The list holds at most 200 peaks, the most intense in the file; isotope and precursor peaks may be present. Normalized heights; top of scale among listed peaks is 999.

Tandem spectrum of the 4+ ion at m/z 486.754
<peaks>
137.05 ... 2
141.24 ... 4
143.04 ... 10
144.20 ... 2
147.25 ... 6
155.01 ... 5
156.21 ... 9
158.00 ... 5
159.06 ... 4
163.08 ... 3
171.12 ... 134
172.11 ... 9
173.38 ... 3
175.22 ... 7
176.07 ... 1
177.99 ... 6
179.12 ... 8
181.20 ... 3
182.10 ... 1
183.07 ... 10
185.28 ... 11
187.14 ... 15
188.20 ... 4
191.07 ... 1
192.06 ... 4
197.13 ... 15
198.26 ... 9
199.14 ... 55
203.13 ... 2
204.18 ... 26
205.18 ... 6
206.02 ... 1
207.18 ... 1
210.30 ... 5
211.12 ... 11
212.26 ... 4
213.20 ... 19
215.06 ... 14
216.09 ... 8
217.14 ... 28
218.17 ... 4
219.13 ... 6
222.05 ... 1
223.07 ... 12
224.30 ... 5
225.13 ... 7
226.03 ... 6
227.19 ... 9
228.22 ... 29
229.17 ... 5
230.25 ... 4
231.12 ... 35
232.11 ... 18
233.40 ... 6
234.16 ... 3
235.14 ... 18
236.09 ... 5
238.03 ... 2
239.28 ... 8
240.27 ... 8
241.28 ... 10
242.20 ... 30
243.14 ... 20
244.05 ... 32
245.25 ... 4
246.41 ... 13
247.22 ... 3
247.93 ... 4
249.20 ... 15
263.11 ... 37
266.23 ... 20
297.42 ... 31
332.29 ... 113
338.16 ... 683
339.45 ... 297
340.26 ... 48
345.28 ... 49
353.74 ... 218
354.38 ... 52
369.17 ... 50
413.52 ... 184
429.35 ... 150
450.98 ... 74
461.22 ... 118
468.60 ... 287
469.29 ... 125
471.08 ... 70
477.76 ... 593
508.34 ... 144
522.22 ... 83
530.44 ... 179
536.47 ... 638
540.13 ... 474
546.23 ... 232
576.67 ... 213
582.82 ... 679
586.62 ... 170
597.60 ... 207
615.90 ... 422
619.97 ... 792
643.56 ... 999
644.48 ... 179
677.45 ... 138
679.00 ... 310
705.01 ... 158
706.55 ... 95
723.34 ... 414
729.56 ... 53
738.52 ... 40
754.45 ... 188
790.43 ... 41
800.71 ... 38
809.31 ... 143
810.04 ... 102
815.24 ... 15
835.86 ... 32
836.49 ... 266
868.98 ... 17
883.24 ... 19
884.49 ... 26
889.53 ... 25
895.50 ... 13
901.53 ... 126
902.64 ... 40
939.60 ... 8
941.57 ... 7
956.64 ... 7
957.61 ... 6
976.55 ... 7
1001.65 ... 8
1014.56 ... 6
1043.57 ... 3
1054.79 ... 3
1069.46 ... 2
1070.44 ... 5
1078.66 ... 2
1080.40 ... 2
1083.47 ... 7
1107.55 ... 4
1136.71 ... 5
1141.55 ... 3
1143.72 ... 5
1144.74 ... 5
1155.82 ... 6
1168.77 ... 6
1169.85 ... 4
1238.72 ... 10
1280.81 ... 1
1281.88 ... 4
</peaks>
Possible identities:
1. VVKHEIFDSVIHSDYR (99%)
Modifications: none
Elemental formula: C88H134N24O26
Monoisotopic mass: 1942.9901 Da
Intensity explained: 49%
Bonds covered: 11 of 15
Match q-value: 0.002
Protein: Ribonuclease R (rnr, A0A0H3KBL1)
Residues whose order the peaks leave open: H4-E5, D8-S9, S13-D14, Y15-R16
Annotation: a2 = 171.12 | b2 = 199.14 | b5^2+ = 297.42 | y2 = 338.16 | y5^2+ = 339.45 | b6^2+ = 353.74 | y10^3+ = 413.52 | b12^3+ = 469.29 | y4-H2O = 522.22 | b14^3+ = 536.47 | y4 = 540.13 | y9^2+ = 546.23 | y14^3+ = 582.82 | y15^3+ = 615.90 | y10^2+ = 619.97 | y5 = 677.45 | b6 = 706.55 | y6 = 790.43 | y13^2+ = 809.31 | b7-NH3 = 836.49 | y7 = 889.53

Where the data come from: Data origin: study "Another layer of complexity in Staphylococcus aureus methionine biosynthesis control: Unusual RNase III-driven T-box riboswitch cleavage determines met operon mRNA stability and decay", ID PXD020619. Origin (species): Staphylococcus aureus subsp. aureus str. Newman. Recorded for this sample: strain: Newman; material: cells; medium: chemically defined medium without methionine; treatment: methionine addition after methionine deprivation; dose: 10 mM methionine. Cleavage enzyme: trypsin. Fragment masses are of low resolution, good to about 0.5 m/z.